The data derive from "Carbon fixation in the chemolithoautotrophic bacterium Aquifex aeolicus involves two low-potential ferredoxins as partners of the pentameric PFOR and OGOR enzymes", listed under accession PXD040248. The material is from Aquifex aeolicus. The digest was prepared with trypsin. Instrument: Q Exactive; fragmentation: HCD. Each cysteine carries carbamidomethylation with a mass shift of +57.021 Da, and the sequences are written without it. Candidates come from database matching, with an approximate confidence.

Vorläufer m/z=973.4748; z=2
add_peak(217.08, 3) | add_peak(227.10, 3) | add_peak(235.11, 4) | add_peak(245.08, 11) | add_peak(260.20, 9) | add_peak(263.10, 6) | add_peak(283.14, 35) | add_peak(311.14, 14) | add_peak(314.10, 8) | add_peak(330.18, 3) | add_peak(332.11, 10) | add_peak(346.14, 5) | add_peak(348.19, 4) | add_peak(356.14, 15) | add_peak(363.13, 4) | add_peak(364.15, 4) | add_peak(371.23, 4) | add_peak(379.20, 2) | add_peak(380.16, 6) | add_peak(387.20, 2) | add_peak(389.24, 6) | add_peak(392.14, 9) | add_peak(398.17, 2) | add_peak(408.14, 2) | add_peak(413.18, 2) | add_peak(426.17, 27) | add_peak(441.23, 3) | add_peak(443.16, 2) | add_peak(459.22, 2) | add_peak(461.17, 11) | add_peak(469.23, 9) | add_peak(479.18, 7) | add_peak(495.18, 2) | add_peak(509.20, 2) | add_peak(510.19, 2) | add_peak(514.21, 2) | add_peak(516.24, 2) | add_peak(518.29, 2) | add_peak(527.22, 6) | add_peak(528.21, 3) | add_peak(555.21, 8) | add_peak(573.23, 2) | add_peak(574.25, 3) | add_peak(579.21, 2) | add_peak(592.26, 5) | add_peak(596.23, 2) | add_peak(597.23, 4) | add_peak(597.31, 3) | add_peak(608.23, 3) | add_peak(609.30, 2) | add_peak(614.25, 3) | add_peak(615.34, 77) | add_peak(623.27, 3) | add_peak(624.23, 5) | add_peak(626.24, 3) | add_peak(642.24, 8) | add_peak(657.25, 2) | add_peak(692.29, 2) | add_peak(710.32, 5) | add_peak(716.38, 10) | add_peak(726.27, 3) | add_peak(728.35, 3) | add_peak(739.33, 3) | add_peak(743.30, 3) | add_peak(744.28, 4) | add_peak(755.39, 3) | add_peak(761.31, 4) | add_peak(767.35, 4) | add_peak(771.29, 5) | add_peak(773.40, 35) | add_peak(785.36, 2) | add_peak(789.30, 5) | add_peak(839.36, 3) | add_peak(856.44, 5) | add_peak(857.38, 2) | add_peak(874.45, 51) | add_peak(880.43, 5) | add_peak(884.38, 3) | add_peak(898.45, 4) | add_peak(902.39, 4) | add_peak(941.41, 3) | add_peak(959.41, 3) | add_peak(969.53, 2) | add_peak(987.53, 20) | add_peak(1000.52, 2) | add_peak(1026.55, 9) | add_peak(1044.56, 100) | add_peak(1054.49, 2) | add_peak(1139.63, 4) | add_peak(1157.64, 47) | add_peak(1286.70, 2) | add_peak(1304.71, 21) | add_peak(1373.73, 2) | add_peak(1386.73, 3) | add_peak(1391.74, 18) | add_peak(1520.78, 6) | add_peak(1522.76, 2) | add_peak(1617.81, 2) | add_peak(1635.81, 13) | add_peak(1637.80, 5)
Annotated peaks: 260.20 y2+ | 389.24 y3+ | 518.29 y4+ | 615.34 y5+ | 716.38 y6+ | 773.40 y7+ | 874.45 y8+ | 987.53 y9+ | 1044.56 y10+ | 1157.64 y11+ | 1304.71 y12+ | 1391.74 y13+ | 1520.78 y14+ | 1635.81 y15+ | 311.14 b2+ | 426.17 b3+ | 555.21 b4+ | 642.24 b5+ | 789.30 b6+ | 902.39 b7+ | 959.41 b8+ | 371.23 y3-H2O+ | 755.39 y7-H2O+ | 856.44 y8-H2O+ | 969.53 y9-H2O+ | 1026.55 y10-H2O+ | 1139.63 y11-H2O+ | 1286.70 y12-H2O+ | 1373.73 y13-H2O+ | 624.23 b5-H2O+ | 771.29 b6-H2O+ | 884.38 b7-H2O+ | 941.41 b8-H2O+ | 1054.49 b9-H2O+ | 283.14 a2+ | 398.17 a3+ | 527.22 a4+ | 614.25 a5+ | 761.31 a6+ | 217.08 internal-ES | 227.10 internal-PE | 235.11 internal-SF | 245.08 internal-DE | 263.10 internal-FD | 314.10 internal-DES-H2O | 330.18 internal-SFL-H2O | 332.11 internal-DES | 346.14 internal-ESF-H2O | 348.19 internal-SFL | 356.14 internal-PEE | 364.15 internal-ESF | 392.14 internal-FDE | 469.23 internal-PEEI | 479.18 internal-FDES
Ranked matches:
#1 YFDESFLGLTGTPEEIK (prob. 99%)
PTMs: none | Calculated mass: 1944.9357 Da | Intensity explained: 83% | Bonds covered: 14 of 16 | Organism: Aquifex aeolicus